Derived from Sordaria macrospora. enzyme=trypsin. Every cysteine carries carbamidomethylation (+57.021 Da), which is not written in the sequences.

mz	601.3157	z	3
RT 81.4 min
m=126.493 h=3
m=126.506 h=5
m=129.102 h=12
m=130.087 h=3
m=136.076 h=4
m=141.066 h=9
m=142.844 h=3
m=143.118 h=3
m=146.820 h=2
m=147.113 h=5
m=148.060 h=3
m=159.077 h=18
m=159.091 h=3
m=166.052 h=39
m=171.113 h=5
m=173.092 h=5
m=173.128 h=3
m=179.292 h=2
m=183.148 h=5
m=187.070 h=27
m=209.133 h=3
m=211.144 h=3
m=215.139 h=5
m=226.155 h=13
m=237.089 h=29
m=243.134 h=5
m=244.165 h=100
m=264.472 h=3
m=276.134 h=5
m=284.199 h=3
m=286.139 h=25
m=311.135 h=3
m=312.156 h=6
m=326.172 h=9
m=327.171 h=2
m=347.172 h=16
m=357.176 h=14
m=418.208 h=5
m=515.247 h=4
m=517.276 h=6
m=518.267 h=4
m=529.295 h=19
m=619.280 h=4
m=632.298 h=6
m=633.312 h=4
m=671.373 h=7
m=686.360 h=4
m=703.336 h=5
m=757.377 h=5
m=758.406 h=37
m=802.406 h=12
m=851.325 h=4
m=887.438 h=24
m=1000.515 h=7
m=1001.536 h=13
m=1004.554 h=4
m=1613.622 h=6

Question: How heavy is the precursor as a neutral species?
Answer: 1800.925 Da, from (m/z − 1.00728) × 3.

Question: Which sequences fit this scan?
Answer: GEVAFQAVIESAAGLDPK
Estimated confidence: 0.99

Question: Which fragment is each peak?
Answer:
* 244.17 = y2
* 758.41 = y8
* 187.07 = b2
* 286.14 = b3
* 887.44 = y9
* 529.30 = y5
* 159.08 = a2
* 347.17 = AFQ internal
* 357.18 = b4
* 226.16 = y2-18
* 129.10 = y1-18
* 802.41 = b8
* 326.17 = LDP internal
* 671.37 = y7
* 1000.52 = y10
* 632.30 = b6
* 703.34 = b7
* 147.11 = y1
* 276.13 = FQ internal
* 215.14 = IE-28 internal
* 418.21 = AFQA internal
* 171.11 = VA internal
* 243.13 = IE internal
* 130.09 = y1-17
* 143.12 = VA-28 internal

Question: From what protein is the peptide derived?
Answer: Hsp90 chaperone protein kinase-targeting subunit (SMACR_01906, A0A8S8ZTC9), residues 86 to 103.